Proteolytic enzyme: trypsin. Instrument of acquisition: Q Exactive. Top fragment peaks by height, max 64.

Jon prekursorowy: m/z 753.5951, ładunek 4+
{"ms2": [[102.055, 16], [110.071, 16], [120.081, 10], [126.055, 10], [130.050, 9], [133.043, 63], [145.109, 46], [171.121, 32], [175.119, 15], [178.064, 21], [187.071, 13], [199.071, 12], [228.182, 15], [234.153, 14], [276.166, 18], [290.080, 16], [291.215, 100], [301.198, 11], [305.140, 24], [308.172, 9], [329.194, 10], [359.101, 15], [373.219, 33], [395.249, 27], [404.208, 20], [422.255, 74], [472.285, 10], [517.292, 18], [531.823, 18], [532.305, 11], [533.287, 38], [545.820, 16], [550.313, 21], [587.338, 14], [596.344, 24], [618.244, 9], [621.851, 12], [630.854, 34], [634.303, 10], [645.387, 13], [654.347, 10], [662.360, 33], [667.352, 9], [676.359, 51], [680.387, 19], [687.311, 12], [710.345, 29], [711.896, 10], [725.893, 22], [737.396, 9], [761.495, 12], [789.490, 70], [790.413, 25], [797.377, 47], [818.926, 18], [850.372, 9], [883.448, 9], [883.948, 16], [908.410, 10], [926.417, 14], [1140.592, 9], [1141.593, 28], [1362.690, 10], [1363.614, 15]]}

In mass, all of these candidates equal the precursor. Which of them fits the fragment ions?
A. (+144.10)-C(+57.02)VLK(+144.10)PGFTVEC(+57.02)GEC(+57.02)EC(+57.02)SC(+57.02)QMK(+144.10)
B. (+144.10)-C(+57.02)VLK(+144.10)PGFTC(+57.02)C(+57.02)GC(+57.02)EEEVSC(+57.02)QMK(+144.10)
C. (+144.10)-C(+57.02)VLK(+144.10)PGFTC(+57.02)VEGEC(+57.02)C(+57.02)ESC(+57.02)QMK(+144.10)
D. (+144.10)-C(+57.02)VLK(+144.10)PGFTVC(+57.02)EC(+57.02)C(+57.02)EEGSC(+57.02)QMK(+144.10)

C, namely (+144.10)-C(+57.02)VLK(+144.10)PGFTC(+57.02)VEGEC(+57.02)C(+57.02)ESC(+57.02)QMK(+144.10).

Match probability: 0.99
Matched peaks:
- 291.215: y1
- 422.255: y2
- 789.490: b4
- 133.043: Imm-C(cam)
- 676.359: b9^2
- 797.377: y5
- 145.109: intact tag
- 533.287: y3-NH3
- 710.345: y4
- 395.249: b4^2
- 790.413: b11^2
- 596.344: b8^2
- 305.140: b1
- 725.893: b10^2
- 550.313: y3
- 404.208: b2
- 818.926: b12^2
- 517.292: b3
- 290.080: internal-EC(+57.02)
- 102.055: Imm-E
- 883.948: b13^2 iso1
- 545.820: b7^2
- 926.417: y6
- 587.338: b8-H2O^2
- 187.071: internal-EG
- 761.495: a4
- 532.305: y3-H2O
- 908.410: y6-H2O
- 472.285: b6^2
- 120.081: Imm-F
- 667.352: b9-H2O^2
- 883.448: b13^2